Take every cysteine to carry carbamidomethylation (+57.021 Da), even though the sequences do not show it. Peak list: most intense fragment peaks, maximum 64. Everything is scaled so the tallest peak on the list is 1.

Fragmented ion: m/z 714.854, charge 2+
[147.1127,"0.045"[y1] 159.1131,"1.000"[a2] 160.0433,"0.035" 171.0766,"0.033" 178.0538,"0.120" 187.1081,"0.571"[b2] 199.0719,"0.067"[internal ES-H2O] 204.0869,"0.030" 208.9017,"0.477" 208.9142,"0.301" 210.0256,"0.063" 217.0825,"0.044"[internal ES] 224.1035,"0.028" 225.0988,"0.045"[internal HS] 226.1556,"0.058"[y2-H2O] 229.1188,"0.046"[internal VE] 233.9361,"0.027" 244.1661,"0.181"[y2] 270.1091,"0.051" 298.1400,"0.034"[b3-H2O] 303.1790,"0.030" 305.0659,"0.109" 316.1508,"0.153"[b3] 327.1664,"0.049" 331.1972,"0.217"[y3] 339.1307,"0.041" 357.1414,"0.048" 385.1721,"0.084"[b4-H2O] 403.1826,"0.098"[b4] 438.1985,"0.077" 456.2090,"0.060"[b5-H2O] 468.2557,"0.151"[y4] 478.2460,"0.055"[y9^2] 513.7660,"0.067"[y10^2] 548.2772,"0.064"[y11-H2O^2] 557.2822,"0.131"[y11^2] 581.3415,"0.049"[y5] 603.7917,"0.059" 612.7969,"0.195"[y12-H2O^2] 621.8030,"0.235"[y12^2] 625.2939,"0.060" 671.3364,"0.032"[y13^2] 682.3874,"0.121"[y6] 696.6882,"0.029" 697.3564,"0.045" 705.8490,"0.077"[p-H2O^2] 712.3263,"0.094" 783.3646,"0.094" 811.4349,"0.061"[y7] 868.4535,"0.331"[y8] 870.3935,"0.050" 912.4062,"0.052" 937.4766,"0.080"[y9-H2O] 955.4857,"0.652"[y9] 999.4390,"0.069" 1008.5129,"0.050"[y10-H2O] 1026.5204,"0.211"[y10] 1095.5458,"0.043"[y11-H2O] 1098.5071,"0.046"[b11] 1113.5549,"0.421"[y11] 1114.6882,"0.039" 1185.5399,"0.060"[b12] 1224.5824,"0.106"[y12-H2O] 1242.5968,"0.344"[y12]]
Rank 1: SVESASGETLHSPK (0.99)
Modified residues: none
Backbone bonds with an ion: 13 of 13
Protein: Alpha-2-HS-glycoprotein (Ahsg, P29699)
Cleavage: one end was not made by the enzyme
Order not fixed by the main ion series: none

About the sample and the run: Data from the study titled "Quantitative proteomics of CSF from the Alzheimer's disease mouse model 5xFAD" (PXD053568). The biological source of the sample is Mus musculus. The study tests how amyloid pathology in the 5xFAD Alzheimer's disease mouse model changes the cerebrospinal fluid proteome, using an improved CSF collection method. CSF from 7-month-old 5xFAD mice and wild-type littermates (n = 5 each) was analysed by label-free LC-MS/MS with both data-dependent and data-independent acquisition. 5 µL CSF digested with LysC/trypsin in ammonium bicarbonate with deoxycholate, reduced and alkylated, STAGE-tip C18 desalting; EASY-nLC 1000, 120 min gradient, Q Exactive HF, DDA and DIA; label-free quantification. Sample details: material: cerebrospinal fluid. Cleaved with trypsin. Setup: Q Exactive HF, HCD.